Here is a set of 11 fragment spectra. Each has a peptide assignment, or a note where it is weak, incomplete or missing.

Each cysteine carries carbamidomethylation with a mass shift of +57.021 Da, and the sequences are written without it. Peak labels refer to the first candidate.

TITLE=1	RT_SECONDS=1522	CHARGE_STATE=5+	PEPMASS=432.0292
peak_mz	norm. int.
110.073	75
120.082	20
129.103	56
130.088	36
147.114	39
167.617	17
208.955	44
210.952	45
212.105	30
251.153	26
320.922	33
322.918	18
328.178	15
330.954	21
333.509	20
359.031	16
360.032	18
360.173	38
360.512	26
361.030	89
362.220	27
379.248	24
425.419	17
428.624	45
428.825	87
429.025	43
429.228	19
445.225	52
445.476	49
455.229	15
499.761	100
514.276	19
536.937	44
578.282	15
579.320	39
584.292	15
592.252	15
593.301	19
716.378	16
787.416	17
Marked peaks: 147.11 y1; 579.32 y5; 716.38 y6; 787.42 y7; 499.76 y9(2+); 333.51 y9(3+); 593.30 y16(3+); 379.25 b3; 129.10 y1-18; 130.09 y1-17; 362.22 b3-17; 514.28 b9-17(2+); 428.62 precursor-17(5+); 455.23 int PDKN; 592.25 int PNAHGD; 110.07 imm. H; 120.08 imm. F; 428.83 precursor-17(5+) isotope; 429.03 precursor-17(5+) 2nd isotope; 429.23 precursor-17(5+) 3rd isotope
First choice: KLHPDKNPNNPNAHGDFLK - very likely, 90%
Modifications: none; Intensity explained: 54%; Taxon: Homo sapiens

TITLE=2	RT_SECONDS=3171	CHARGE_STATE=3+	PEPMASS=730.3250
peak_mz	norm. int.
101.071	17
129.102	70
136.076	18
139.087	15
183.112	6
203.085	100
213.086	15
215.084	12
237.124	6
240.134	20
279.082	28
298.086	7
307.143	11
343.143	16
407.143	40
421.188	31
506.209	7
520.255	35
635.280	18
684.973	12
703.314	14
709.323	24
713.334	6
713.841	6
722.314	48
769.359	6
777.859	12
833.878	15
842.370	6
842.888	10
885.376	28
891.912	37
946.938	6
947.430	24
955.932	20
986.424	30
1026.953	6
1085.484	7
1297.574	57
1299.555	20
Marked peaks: 307.14 y2; 421.19 y4; 520.26 y5; 635.28 y6; 722.31 y7; 885.38 y8; 986.42 y9; 1085.48 y10; 1297.57 y12; 713.33 y13(2+); 842.37 y15(2+); 891.91 y16(2+); 955.93 y17(2+); 279.08 b2; 407.14 b3; 506.21 b4; 129.10 y1-18; 833.88 y15-17(2+); 946.94 y17-18(2+); 947.43 y17-17(2+); 215.08 b2-64; 343.14 b3-64; 213.09 int PD; 101.07 imm. Q; 136.08 imm. Y; 713.84 y13(2+) isotope
First choice: M(ox)MQVEEKPDVTYSDVGGCK - likely, 75% or MM(ox)QVEEKPDVTYSDVGGCK - long shot, 25%
Taxon: Homo sapiens

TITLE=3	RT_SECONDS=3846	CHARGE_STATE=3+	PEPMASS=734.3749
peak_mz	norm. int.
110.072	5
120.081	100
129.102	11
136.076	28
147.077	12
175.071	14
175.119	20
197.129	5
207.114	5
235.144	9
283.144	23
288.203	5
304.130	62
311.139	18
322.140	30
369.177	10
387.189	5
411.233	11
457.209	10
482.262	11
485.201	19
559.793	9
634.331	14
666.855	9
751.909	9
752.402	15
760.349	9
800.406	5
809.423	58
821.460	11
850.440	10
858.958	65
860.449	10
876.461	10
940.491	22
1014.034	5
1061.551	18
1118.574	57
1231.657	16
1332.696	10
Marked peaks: 752.40 y14(2+); 809.42 y15(2+); 858.96 y16(2+); 940.49 y17(2+); 175.07 b2; 322.14 b3; 485.20 b4; 850.44 y16-17(2+); 304.13 b3-18; 147.08 a2; 457.21 a4; 283.14 int FY-28; 311.14 int FY; 120.08 imm. F; 136.08 imm. Y
First choice: SSFYVNGLTLGGQKCSVIRD - very likely, 90%
Modifications: only the fixed ones; Intensity explained: 63%; Taxon: Homo sapiens

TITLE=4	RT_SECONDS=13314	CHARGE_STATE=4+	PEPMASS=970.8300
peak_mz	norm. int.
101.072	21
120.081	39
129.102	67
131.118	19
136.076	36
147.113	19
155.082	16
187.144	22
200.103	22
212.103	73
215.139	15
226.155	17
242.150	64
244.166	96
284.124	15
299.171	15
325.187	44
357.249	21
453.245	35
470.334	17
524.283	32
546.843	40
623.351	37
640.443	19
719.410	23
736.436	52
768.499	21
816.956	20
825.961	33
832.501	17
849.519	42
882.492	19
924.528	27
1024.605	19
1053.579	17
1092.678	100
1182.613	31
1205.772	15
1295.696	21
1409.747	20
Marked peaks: 147.11 y1; 244.17 y2; 357.25 y3; 470.33 y4; 640.44 y6; 768.50 y7; 1092.68 y10; 546.84 y10(2+); 1205.77 y11; 242.15 b2; 924.53 b8; 1053.58 b9; 1182.61 b10; 1295.70 b11; 1409.75 b12; 825.96 b14(2+); 1024.61 b18(2+); 129.10 y1-18; 226.16 y2-18; 816.96 b14-18(2+); 187.14 int TI-28; 200.10 int AQ; 212.10 int PN; 215.14 int TI; 299.17 int QAV; 325.19 int LPN; 453.25 int PNIQ; 524.28 int PNIQA; 623.35 int PNIQAV; 101.07 imm. Q
First choice: LQLAIRNDEELNKLLGKVTIAQGGVLPNIQAVLLPK via the M+1 peak - very likely, 90%
Modifications: none; Intensity explained: 78%

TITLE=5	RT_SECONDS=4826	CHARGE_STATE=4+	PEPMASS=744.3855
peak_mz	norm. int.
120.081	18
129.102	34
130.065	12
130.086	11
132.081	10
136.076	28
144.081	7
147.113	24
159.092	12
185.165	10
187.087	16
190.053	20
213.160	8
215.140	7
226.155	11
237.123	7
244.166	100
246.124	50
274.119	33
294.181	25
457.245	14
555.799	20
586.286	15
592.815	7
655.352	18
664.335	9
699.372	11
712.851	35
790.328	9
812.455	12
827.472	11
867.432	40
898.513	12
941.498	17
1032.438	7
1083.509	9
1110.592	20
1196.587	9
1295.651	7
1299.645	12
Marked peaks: 147.11 y1; 244.17 y2; 827.47 y7; 898.51 y8; 1110.59 y10; 555.80 y10(2+); 274.12 b2; 129.10 y1-18; 130.09 y1-17; 226.16 y2-18; 246.12 a2; 185.17 int LV-28; 213.16 int LV; 215.14 int TL; 136.08 imm. Y; 159.09 imm. W
First choice: SWDGLDSGKLYTLVLTDPDAPSRKDPK - toss-up, 60% or other - toss-up, 40%

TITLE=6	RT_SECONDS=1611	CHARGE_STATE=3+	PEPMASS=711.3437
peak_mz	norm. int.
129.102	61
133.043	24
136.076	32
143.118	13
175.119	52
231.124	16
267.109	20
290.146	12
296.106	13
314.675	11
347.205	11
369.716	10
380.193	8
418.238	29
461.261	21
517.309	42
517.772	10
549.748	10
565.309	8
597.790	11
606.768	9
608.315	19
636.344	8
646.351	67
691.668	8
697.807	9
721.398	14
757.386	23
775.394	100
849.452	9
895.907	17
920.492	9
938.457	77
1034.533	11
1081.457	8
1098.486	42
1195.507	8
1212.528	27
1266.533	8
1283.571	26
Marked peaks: 175.12 y1; 290.15 y2; 418.24 y3; 517.31 y4; 646.35 y5; 775.39 y6; 938.46 y7; 1098.49 y8; 549.75 y8(2+); 1212.53 y9; 606.77 y9(2+); 1283.57 y10; 895.91 y14(2+); 608.32 b5; 721.40 b6; 849.45 b7; 920.49 b8; 1034.53 b9; 517.77 b9(2+); 597.79 b10(2+); 314.68 y5-18(2+); 757.39 y6-18; 1081.46 y8-17; 1195.51 y9-17; 1266.53 y10-17; 697.81 y11-17(2+); 461.26 b4-18; 267.11 int HE; 380.19 int HEL; 133.04 imm. C(cam); 136.08 imm. Y
First choice: (carb)-GIKHELQANCYEEVKDR - near certain, 99%
Modifications: carbamylation on the N-terminus; Intensity explained: 84%; Taxon: Homo sapiens

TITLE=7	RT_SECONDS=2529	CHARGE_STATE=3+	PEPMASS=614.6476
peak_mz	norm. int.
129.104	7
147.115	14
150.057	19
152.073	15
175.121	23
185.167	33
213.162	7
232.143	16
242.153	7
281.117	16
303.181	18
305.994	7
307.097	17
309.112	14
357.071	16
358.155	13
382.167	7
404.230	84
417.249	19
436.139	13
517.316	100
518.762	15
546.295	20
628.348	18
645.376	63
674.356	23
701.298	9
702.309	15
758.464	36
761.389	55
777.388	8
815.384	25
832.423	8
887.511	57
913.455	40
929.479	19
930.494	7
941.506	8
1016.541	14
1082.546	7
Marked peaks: 175.12 y1; 232.14 y2; 303.18 y3; 404.23 y4; 517.32 y5; 645.38 y6; 758.46 y7; 887.51 y8; 1016.54 y9; 628.35 y6-17; 761.39 b12-18(2+); 129.10 a1; 242.15 int LQ
First choice: (carb)-LYQSKYEELQITAGR - very likely, 90%
Modifications: carbamylation on the N-terminus; Intensity explained: 55%; Taxon: Homo sapiens
Further peaks fit a co-eluting peptide: IVYGHLDDPASQEIER [z=3] - 213.16 b2; 417.25 y3; 546.30 y4; 674.36 y5; 832.42 y7; 913.46 b8; 929.48 y8

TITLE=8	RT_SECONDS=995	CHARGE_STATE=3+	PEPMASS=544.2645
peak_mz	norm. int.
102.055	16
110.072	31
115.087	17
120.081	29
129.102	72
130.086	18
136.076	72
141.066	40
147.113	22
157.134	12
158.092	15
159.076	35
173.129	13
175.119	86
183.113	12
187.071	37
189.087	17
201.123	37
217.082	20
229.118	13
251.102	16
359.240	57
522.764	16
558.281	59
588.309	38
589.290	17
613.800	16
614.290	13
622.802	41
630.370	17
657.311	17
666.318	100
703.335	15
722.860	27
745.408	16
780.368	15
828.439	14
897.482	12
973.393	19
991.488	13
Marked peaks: 175.12 y1; 359.24 y3; 588.31 y5; 703.34 y6; 522.76 y9(2+); 558.28 y10(2+); 622.80 y11(2+); 666.32 y12(2+); 722.86 y13(2+); 780.37 y14(2+); 187.07 b2; 158.09 y1-17; 613.80 y11-18(2+); 614.29 y11-17(2+); 657.31 y12-18(2+); 159.08 a2; 173.13 int LS-28; 183.11 int LS-18; 189.09 int SE-28; 201.12 int LS; 217.08 int SE; 229.12 int DL; 102.06 imm. E
First choice: ADLSEAANRN(deam)NDALR - very likely, 85% or ADLSEAANRNN(deam)DALR - long shot, 10%
Modifications: deamidation on N10; Intensity explained: 62%; Taxon: Homo sapiens

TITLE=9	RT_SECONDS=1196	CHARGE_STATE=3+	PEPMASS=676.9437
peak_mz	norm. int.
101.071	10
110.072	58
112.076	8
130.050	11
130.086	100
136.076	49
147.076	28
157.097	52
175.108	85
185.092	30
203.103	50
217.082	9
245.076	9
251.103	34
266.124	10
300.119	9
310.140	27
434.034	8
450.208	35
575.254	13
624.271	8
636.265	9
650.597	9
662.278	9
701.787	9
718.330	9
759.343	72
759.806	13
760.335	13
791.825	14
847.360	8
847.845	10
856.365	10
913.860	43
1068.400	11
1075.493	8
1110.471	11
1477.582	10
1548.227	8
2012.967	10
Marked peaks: 147.08 y1; 310.14 y2; 575.25 y4; 662.28 y5; 759.34 y6; 1110.47 y9; 624.27 y10(2+); 791.83 y13(2+); 856.37 y14(2+); 913.86 y15(2+); 203.10 b2; 130.05 y1-17; 701.79 y12-17(2+); 847.36 y14-18(2+); 847.85 y14-17(2+); 185.09 b2-18; 300.12 b3-18; 175.11 a2; 217.08 int TD; 245.08 int DE; 266.12 int HQ; 450.21 int PSHQ; 101.07 imm. Q; 110.07 imm. H; 136.08 imm. Y
First choice: TTDEYDGHSTYPSHQYQ - near certain, 99%
Modifications: none; Intensity explained: 68%; Taxon: Homo sapiens

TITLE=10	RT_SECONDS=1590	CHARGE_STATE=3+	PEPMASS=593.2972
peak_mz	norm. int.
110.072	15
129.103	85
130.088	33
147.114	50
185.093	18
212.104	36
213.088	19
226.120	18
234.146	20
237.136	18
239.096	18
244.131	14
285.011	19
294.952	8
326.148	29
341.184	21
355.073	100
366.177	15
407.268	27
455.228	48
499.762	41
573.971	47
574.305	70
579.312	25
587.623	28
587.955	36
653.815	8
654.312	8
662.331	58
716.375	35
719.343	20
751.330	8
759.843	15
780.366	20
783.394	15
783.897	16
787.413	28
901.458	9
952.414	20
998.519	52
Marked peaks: 147.11 y1; 407.27 y3; 579.31 y5; 716.38 y6; 787.41 y7; 901.46 y8; 998.52 y9; 499.76 y9(2+); 662.33 y12(2+); 719.34 y13(2+); 783.39 y14(2+); 213.09 b2; 341.18 b3; 455.23 b4; 780.37 b7; 759.84 b14(2+); 129.10 y1-18; 130.09 y1-17; 653.82 y12-17(2+); 751.33 b14-17(2+); 185.09 a2; 587.62 precursor-17(3+); 212.10 int NP; 244.13 int DK; 326.15 int NPN; 110.07 imm. H; 587.96 precursor-17(3+) isotope; 654.31 y12-17(2+) isotope; 783.90 y14(2+) isotope
First choice: PDKNPNNPNAHGDFLK - near certain, 99%
Modifications: none; Intensity explained: 70%; Taxon: Homo sapiens

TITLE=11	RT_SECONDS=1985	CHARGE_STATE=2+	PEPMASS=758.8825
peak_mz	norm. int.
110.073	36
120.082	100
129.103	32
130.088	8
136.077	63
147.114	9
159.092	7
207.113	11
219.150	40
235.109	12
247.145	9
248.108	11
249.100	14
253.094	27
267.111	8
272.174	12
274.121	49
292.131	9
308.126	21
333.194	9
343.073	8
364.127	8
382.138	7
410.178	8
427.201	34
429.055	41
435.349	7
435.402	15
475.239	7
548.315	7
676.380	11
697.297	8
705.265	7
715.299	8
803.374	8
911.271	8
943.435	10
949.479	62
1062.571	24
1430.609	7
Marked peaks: 147.11 y1; 333.19 y2; 676.38 y5; 949.48 y8; 475.24 y8(2+); 1062.57 y9; 235.11 b2; 292.13 b3; 129.10 y1-18; 130.09 y1-17; 274.12 b3-18; 207.11 a2; 308.13 int SGY; 120.08 imm. F; 136.08 imm. Y; 159.09 imm. W
First choice: FSGYLGTDQSKWK - near certain, 99%
Modifications: none; Intensity explained: 55%; Taxon: Homo sapiens

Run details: Sample: Homo sapiens. The fragmentation method was HCD.